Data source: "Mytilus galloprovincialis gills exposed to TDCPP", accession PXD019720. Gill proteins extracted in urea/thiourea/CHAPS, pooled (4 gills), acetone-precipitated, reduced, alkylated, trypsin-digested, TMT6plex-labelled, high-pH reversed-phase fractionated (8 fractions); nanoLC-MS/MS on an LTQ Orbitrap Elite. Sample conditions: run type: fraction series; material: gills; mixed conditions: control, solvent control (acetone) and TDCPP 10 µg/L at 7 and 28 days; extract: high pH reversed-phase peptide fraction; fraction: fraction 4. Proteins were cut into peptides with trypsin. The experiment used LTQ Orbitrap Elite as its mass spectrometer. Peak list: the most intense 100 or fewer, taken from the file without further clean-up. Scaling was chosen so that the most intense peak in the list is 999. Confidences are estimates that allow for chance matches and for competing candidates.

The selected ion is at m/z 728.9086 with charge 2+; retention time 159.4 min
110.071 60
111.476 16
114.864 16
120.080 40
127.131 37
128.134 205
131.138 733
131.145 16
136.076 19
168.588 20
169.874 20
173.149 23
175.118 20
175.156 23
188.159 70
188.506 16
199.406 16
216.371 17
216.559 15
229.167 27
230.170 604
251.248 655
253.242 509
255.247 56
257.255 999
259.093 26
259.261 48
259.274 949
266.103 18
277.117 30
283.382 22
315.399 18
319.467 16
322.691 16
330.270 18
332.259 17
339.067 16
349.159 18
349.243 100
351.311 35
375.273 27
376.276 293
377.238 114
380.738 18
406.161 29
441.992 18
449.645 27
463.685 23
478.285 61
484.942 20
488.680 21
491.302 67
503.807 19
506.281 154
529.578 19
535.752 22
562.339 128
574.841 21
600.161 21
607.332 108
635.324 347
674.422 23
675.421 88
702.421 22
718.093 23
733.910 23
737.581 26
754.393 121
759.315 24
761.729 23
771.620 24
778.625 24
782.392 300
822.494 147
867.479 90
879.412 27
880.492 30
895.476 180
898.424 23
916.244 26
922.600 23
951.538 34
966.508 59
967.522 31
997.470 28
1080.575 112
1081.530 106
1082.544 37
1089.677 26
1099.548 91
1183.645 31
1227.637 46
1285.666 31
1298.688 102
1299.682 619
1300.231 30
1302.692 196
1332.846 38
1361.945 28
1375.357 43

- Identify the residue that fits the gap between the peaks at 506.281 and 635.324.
  Measured gap 129.043 versus residue mass 129.043: a match to glutamate (E).

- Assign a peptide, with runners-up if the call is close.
  (+229.16)-FEEFLADK(+229.16)
Assignment confidence: confident

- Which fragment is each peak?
  120.08 imm. F
127.13 reporter
128.13 reporter
131.14 reporter
131.15 reporter
230.17 cleaved tag
349.24 a1
376.28 y1
377.24 b1
406.16 int EEF
478.29 a2
491.30 y2
506.28 b2
562.34 y3
607.33 a3
635.32 b3
675.42 y4
754.39 a4
782.39 b4
822.49 y5
867.48 a5
895.48 b5
951.54 y6
966.51 b6
1080.58 y7
1081.53 b7

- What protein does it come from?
  glutathione transferase (MGAL_10B052408, A0A8B6CC47), residues 137 to 144.

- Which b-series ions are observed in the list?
  b1, b2, b3, b4, b5, b6 and b7.

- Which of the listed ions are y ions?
  y1, y2, y3, y4, y5, y6 and y7.